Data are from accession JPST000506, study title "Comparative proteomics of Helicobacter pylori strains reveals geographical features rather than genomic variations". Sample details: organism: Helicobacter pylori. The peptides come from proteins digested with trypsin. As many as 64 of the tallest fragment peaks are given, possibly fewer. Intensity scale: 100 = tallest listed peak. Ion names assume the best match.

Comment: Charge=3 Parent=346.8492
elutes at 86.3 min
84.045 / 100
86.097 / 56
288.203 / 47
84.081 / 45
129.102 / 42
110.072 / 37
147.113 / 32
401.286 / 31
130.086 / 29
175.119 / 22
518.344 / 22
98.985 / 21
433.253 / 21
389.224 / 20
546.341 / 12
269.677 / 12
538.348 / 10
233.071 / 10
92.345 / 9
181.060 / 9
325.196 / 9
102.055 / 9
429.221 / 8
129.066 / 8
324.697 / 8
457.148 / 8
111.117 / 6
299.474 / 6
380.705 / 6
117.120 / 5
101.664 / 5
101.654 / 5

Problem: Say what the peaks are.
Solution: 175.119: y1, 288.203: y2, 401.286: y3, 538.348: y4, 269.677: y4++, 325.196: y5-NH3++, 389.224: y6-H2O++, 102.055: a1, 84.045: imm. E-H2O, 86.097: imm. L/I, 110.072: imm. H

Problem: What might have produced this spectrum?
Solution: ENEQHILR - 95%

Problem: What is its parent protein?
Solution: Ribosome maturation factor RimP (rimP, A0A1Q9JBI3, Helicobacter pylori), residues 28 to 35.

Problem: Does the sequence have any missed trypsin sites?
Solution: Missed cleavages: none.

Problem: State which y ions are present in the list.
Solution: y1, y2, y3 and y4.